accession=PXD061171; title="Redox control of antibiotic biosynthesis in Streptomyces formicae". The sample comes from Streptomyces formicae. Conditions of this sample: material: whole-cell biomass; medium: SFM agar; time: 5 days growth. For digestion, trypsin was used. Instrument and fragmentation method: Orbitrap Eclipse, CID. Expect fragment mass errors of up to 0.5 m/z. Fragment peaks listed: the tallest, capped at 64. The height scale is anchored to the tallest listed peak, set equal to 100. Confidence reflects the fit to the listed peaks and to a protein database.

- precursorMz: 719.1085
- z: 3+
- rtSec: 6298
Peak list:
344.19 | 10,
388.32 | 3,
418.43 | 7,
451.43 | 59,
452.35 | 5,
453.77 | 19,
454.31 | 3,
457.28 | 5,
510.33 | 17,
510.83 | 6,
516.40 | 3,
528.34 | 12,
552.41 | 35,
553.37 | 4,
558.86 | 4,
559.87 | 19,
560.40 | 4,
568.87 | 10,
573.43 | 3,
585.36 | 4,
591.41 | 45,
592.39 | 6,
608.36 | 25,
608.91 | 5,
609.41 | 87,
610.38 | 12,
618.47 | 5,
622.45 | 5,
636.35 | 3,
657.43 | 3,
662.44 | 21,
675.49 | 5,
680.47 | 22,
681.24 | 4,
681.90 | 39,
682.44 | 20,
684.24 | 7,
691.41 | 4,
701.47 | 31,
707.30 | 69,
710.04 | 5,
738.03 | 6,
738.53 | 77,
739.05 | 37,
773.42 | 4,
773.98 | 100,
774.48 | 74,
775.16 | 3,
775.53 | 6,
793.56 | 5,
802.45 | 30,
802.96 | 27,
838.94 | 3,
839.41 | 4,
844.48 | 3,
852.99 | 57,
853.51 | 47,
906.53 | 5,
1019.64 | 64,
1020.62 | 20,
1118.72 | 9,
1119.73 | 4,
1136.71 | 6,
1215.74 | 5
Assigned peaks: 773.98: b12²⁺, 609.41: y3, 738.53: b11²⁺, 1019.64: b7, 451.43: y1, 852.99: b14²⁺, 591.41: y3-H2O, 681.90: b10²⁺, 552.41: y2, 802.45: b13²⁺, 608.36: b9²⁺, 680.47: y4, 662.44: y4-H2O, 1020.62: b7+i, 453.77: b6²⁺, 559.87: y8-H2O²⁺, 510.33: b7²⁺, 610.38: y3+i, 568.87: y8²⁺, 1118.72: y8-H2O, 1136.71: y8, 906.53: b6, 622.45: b3, 452.35: y1+i, 793.56: y5, 1215.74: b9, 457.28: b2-H2O, 558.86: b8²⁺, 553.37: y2+i
Proposed sequence: (tmtpro)-VAFVNALPVFIAGTK(tmtpro)
Match probability: 99%
Modifications: a TMTpro tag on the N-terminus and a TMTpro tag on K15 | Share of listed intensity explained: 65% | Bonds covered: 10 of 14 | Source protein: Inositol-1-phosphate synthase (KY5_4044, A0A291QBR0) | Location: 154-168 | Taxon: Streptomyces formicae | Residues the ladder does not order: V1-F3, V4-A6